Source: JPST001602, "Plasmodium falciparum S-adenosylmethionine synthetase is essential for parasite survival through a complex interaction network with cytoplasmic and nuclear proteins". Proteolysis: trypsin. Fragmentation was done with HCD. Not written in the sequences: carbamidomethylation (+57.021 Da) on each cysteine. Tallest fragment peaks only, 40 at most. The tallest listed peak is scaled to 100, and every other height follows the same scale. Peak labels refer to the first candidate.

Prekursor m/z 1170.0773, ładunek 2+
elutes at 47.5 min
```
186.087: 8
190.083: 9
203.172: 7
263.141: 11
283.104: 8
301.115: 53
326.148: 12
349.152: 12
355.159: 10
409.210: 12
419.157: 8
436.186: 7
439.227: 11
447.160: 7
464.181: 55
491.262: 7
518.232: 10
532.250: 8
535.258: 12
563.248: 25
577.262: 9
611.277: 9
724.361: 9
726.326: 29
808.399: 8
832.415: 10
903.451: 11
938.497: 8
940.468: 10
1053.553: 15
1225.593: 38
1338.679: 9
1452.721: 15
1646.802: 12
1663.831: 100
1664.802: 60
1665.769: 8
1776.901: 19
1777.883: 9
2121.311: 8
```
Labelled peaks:
409.210  y3 +FDK
726.326  y5 +WM
940.468  y7 +TI
1053.553  y8 +I
1225.593  y10 +GD
1338.679  y11 +I
1452.721  y12 +N
1663.831  y14 +PN
832.415  y14²⁺
1776.901  y15 +L
938.497  y16²⁺ +V
301.115  b3 +DGQ
464.181  b4 +Y
563.248  b5 +V
1646.802  y14-NH3
283.104  b3-H2O
447.160  b4-NH3
436.186  a4
186.087  internal-GQ
263.141  internal-YV
326.148  internal-PNN
349.152  internal-GQY
611.277  internal-PNNIGD
Top candidate: DGQYVLPNNIGDITIWMFDK
How sure: confident
Mods: none | Molecular formula: C107H159N25O32S | Calculated mass: 2338.1304 Da | Error: +4.1 ppm